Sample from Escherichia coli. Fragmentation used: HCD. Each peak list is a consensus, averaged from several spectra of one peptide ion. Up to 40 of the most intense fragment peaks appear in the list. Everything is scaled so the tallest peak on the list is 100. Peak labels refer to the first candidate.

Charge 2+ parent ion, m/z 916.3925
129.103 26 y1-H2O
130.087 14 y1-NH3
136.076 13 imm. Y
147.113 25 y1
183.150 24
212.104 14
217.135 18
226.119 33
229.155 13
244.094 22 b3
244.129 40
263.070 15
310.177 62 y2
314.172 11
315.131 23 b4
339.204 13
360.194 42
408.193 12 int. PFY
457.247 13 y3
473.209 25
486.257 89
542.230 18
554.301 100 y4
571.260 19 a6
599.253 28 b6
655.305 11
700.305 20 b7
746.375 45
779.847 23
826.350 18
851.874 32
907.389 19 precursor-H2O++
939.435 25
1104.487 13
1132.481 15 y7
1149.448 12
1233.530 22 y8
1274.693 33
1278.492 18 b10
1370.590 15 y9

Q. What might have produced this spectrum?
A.
1. GGEAFHTGC[+305.0682]IPFYK	firm

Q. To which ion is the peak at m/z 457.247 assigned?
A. m/z: 457.247 | Ion: y3 | Description: the last 3 residues (FYK), charge 1+

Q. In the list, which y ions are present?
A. y1, y2, y3, y4, y7, y8 and y9.

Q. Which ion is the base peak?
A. The annotation at m/z 554.301 is y4, which stands for the last 4 residues (PFYK), charge 1+.